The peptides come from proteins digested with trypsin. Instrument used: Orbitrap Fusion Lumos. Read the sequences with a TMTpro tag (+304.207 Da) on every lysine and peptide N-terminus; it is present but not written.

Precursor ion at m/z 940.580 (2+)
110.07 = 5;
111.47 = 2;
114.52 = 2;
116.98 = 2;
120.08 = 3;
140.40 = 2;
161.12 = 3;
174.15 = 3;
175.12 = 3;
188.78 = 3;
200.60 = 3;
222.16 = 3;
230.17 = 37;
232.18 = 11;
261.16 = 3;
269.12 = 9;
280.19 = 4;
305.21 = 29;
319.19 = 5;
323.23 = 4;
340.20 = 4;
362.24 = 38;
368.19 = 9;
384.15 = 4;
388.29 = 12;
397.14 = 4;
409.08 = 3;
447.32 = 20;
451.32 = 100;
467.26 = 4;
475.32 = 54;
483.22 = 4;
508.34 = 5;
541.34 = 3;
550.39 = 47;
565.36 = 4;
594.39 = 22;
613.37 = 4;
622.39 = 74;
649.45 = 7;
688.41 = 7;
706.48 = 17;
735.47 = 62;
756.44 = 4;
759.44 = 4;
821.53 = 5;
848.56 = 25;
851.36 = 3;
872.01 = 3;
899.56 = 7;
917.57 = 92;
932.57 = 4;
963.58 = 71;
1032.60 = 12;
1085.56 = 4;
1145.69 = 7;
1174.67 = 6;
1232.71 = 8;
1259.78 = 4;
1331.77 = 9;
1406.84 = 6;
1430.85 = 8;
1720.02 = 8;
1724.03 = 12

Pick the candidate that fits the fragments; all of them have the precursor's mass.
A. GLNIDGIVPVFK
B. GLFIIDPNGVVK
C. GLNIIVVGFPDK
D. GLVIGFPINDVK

Chosen: B (GLFIIDPNGVVK). A count of matched b and y ions gives 3 for A, 13 for B, 3 for C and 4 for D.

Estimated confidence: confident, 99%
Assignments: 120.08 imm. F; 261.16 LF internal; 269.12 PNG internal; 305.21 intact tag; 362.24 b1; 368.19 PNGV internal; 384.15 DPNG internal; 447.32 a2; 451.32 y1; 467.26 PNGVV internal; 475.32 b2; 550.39 y2; 594.39 a3; 622.39 b3; 649.45 y3; 706.48 y4; 735.47 b4; 848.56 b5; 917.57 y6; 963.58 b6; 1032.60 y7; 1145.69 y8